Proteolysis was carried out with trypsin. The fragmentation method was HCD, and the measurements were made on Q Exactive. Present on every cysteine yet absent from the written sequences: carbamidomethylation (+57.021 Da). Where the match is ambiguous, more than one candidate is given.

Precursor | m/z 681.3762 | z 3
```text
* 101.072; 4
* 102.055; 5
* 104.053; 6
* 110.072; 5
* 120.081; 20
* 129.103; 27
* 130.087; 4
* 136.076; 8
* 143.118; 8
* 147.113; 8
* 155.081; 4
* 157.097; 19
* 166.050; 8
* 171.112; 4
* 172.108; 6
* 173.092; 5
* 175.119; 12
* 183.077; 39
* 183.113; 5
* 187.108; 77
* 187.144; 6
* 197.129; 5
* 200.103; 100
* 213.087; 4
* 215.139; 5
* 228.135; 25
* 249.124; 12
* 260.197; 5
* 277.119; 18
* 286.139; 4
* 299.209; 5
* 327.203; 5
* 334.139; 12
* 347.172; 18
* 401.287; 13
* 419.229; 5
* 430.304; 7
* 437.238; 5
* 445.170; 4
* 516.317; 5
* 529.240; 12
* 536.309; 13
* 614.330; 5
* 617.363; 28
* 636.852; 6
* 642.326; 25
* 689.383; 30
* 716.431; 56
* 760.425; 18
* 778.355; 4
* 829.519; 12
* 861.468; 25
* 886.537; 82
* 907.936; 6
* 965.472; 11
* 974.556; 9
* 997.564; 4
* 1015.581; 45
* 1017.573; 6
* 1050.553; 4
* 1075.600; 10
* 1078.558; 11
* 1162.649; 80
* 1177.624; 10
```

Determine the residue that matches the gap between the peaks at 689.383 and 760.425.
The gap comes to 71.042. The residue that fits is alanine (A), residue mass 71.037.

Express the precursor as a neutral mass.
Applying (m/z − 1.00728) × 3 yields 2041.107 Da.

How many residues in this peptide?
The peptide is 21 residues long.

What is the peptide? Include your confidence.
GVAVDGLNQLTITAGSDGLIK (98%)

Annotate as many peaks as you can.
immonium Q	101.072
a2	129.103
y1-NH3	130.087
y1	147.113
b2	157.097
y3^2+	187.144
b3	228.135
y2	260.197
a4	299.209
b4	327.203
y4	430.304
y7	689.383
y8	760.425
y9	861.468
y10	974.556
b11-H2O	1050.553
y11	1075.600